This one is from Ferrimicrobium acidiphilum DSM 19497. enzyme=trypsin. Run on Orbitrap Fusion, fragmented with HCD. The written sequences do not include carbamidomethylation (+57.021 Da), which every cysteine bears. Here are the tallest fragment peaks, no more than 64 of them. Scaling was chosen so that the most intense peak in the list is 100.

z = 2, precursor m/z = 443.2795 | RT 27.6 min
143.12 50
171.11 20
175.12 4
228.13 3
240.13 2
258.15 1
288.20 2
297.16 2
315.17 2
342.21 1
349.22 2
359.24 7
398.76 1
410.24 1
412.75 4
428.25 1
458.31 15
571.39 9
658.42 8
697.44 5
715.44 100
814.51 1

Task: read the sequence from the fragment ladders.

Neutral mass 884.544 Da (precursor m/z 443.2795, 2+).

The y ladder begins at 19.018 (water plus a proton) and is read from the C-terminus:
y1 175.12: +156.10 = R
y2 288.20: +113.08 = L/I
y3 359.24: +71.04 = A
y4 458.31: +99.07 = V
y5 571.39: +113.08 = L/I
y6 658.42: +87.03 = S
y7 715.44: +57.02 = G
y8 814.51: +99.07 = V
From the end of the y ladder to the whole peptide (MH+): 71.04 = A

We read the b series from the N-terminus, starting from a proton (1.007):
b2 171.11: +170.10 = perhaps A + V, or G + L/I (order unknown)
b3 228.13: +57.02 = G
b4 315.17: +87.04 = S
b5 428.25: +113.08 = L/I

Spectrum assigned to AVGSLVALR (calc. 884.544 Da). These steps cannot tell L from I.

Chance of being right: 99%
Peak labels: 143.12 (a2), 171.11 (b2), 175.12 (y1), 228.13 (b3), 240.13 (int GSL-H2O), 258.15 (int GSL), 288.20 (y2), 297.16 (b4-H2O), 315.17 (b4), 342.21 (y3-NH3), 349.22 (y7-H2O(2+)), 359.24 (y3), 398.76 (y8-H2O(2+)), 410.24 (b5-H2O), 428.25 (b5), 458.31 (y4), 571.39 (y5), 658.42 (y6), 697.44 (y7-H2O), 715.44 (y7), 814.51 (y8)